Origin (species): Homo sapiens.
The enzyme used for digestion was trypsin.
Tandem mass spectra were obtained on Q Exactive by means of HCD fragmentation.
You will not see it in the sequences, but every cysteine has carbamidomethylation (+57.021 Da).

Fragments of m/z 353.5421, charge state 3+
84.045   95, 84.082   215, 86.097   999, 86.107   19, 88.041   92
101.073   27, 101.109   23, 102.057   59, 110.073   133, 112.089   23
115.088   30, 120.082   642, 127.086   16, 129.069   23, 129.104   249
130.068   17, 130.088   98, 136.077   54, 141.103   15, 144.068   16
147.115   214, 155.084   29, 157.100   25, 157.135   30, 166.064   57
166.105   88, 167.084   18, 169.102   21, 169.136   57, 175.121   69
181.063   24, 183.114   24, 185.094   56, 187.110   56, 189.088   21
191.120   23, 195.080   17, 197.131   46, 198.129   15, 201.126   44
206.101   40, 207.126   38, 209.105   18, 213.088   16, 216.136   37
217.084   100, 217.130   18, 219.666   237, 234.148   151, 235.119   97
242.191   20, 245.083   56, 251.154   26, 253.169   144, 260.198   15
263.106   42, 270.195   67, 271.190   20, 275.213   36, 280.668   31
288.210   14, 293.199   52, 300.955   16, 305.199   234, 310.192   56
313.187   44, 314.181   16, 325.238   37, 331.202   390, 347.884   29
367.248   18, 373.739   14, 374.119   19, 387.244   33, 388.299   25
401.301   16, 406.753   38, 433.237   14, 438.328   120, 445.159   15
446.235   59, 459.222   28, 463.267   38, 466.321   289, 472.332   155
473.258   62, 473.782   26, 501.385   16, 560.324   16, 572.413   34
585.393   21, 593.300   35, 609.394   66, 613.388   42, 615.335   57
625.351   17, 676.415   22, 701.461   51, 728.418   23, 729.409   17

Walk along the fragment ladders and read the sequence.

The precursor m/z of 353.5421 at charge 3+ translates to a neutral mass of 1057.604 Da.

y ladder from the C-terminus, baseline water + proton = 19.018:
y1 147.115: +128.097 = K
y2 234.148: +87.033 = S
y3 331.202: +97.054 = P
y4 446.235: +115.033 = D
y5 593.300: +147.065 = F
Difference between MH+ and the last y ion: 465.31 = a gap that this step does not resolve

The b-ion series, read from the N-terminus, with a start of 1.007 (one proton):
b2 270.195: +269.188 = a mass that would fit L/I + R
b3 367.248: +97.053 = P
b4 466.321: +99.073 = V
b5 613.388: +147.067 = F
b6 728.418: +115.030 = D
Step from the final b ion to the whole peptide (MH+ - H2O): 312.18 = possibly R + R

The steps fix [269.188 Da]PVFDPSK, where a mass stands for residues that they leave open.

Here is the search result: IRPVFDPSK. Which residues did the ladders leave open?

IR weighs 269.185, for the gap of 269.188.
The peptide's calculated mass is 1057.592 Da.

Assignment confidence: very strong
Marked peaks:
- 86.097: immonium L/I
- 120.082: immonium F
- 331.202: y3
- 466.321: b4
- 129.104: y1-H2O
- 84.082: immonium K-NH3
- 147.115: y1
- 234.148: y2
- 253.169: b2-NH3
- 130.088: y1-NH3
- 88.041: immonium D
- 166.105: y3++
- 175.121: b3-H2O++
- 270.195: b2
- 473.258: y8++
- 446.235: y4
- 169.136: internal PV-CO
- 185.094: internal PS
- 197.131: internal PV
- 313.187: y3-H2O
- 263.106: internal FD
- 613.388: b5
- 216.136: y2-H2O
- 593.300: y5
- 157.100: y3-H2O++
- 112.089: immonium R-NH3
- 728.418: b6
- 101.109: immonium K
- 585.393: a5
- 167.084: internal PS-H2O
- 367.248: b3
- 213.088: internal DP
- 127.086: b2-NH3++
- 314.181: y3-NH3